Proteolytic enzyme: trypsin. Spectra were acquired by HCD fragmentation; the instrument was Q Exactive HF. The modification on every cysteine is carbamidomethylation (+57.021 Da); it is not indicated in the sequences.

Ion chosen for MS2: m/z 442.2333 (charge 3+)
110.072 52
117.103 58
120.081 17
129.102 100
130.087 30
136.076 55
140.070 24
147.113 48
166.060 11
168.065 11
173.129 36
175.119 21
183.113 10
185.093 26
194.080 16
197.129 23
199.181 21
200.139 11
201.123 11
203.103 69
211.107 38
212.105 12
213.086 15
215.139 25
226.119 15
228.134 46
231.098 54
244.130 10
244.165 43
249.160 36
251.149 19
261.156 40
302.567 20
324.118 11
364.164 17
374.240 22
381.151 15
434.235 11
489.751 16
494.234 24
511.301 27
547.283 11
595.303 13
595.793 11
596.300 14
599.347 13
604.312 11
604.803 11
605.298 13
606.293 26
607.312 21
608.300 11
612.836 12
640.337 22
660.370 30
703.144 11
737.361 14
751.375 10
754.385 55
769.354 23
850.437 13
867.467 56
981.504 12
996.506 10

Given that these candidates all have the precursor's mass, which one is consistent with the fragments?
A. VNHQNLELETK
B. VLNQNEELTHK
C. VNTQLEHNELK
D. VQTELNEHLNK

The answer is VQTELNEHLNK, option D. Count of matched b and y ions: 1 for A, 1 for B, 2 for C and 10 for D.

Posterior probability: 99%
Assigned peaks: 147.11: y1 +K; 261.16: y2 +N; 374.24: y3 +L; 511.30: y4 +H; 640.34: y5 +E; 754.39: y6 +N; 867.47: y7 +L; 434.24: y7²⁺; 996.51: y8 +E; 228.13: b2 +VQ; 129.10: y1-H2O; 130.09: y1-NH3; 244.13: y2-NH3; 737.36: y6-NH3; 850.44: y7-NH3; 489.75: y8-H2O²⁺; 604.31: y10-H2O²⁺; 604.80: y10-NH3²⁺; 211.11: b2-NH3; 200.14: a2; 381.15: NEH internal; 494.23: LNEH internal; 110.07: immonium H